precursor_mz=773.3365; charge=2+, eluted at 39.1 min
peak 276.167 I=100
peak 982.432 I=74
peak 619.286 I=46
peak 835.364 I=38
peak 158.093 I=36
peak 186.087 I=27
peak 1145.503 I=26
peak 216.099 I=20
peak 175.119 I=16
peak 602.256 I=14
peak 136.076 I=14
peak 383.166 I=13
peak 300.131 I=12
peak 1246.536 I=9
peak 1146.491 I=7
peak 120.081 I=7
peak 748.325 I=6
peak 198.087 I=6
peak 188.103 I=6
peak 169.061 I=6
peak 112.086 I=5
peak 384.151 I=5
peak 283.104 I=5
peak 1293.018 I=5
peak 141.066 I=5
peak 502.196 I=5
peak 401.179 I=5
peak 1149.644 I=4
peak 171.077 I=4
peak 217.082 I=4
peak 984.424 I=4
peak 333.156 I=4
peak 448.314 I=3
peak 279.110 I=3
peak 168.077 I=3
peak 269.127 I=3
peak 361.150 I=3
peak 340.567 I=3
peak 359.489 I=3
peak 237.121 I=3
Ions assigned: y2 = 276.167; y8 = 982.432; y5 = 619.286; y7 = 835.364; a2 = 158.093; b2 = 186.087; y9 = 1145.503; internal-NT = 216.099; y1 = 175.119; y5-17 = 602.256; immonium Y = 136.076; b4-18 = 383.166; b3 = 300.131; y10 = 1246.536; immonium F = 120.081; y6 = 748.325; internal-NT-18 = 198.087; internal-NT-28 = 188.103; b2-17 = 169.061; immonium R-17 = 112.086; b4-17 = 384.151; b3-17 = 283.104; b4 = 401.179; internal-SE = 217.082; b2-18 = 168.077
Suggested sequence: NANTYFSEPMDTR
Assignment confidence: 99%
Alternatives: none close
Formula: C65H96N18O24S
Explained intensity: 90%
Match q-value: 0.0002
From protein: Uncharacterized protein (TPE_2547, S6A962)
Location: 738-750
Stretches of unproven order: N1-A2, P9-D11

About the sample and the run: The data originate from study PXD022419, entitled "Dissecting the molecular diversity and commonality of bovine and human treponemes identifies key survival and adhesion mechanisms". Sample conditions: organism: Treponema pedis; material: cell pellet. Digestion was done with trypsin. Data acquired on Q Exactive.